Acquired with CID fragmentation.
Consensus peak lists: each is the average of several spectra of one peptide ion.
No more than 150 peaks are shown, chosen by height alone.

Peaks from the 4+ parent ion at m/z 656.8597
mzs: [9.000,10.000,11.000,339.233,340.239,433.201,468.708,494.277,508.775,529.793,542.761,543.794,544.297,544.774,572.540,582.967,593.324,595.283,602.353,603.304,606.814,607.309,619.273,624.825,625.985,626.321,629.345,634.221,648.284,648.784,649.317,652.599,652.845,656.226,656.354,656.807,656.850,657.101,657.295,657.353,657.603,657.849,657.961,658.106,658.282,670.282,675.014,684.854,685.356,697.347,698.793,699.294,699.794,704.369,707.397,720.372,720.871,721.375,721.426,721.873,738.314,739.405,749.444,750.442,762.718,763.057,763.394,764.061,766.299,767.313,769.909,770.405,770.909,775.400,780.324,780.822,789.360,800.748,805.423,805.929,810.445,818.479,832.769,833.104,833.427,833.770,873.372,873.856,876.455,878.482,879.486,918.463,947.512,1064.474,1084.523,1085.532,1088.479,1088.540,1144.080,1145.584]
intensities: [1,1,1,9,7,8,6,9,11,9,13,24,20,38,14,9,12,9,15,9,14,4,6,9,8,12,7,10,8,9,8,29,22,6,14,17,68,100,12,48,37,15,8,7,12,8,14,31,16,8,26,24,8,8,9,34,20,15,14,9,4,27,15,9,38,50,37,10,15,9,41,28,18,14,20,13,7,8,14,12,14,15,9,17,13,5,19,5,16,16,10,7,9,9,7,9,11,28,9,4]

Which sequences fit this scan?
#1 KPLPVVDEHAVAGVGHAHAHGAVLSR (0.99)

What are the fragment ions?
339.233 [b3], 543.794 [b10^2], 544.297 [b10^2 13C], 582.967 [y18^3], 593.324 [b11^2], 602.353 [y6], 606.814 [y12^2], 607.309 [y12^2 13C], 624.825 [y25^4], 625.985 [y19^3], 626.321 [y19^3 13C], 652.599 [precursor-NH3^4], 652.845 [precursor-NH3^4 13C], 656.850 [precursor^4], 657.101 [precursor^4 13C], 657.353 [precursor^4 13C2], 657.603 [precursor^4 13C3], 675.014 [b20^3], 684.854 [y14^2], 685.356 [y14^2 13C], 697.347 [y21^3], 720.372 [y15^2], 720.871 [y15^2 13C], 721.375 [y15^2 13C2], 721.873 [y15^2 13C3], 739.405 [y7], 749.444 [b7], 750.442 [b7 13C], 762.718 [y23^3], 763.057 [y23^3 13C], 763.394 [y23^3 13C2], 769.909 [y16^2], 770.405 [y16^2 13C], 770.909 [y16^2 13C2], 805.423 [y17^2], 805.929 [y17^2 13C], 810.445 [y8], 832.769 [y25^3], 833.104 [y25^3 13C], 833.427 [y25^3 13C2], 833.770 [y25^3 13C3], 878.482 [b8], 879.486 [b8 13C], 947.512 [y9]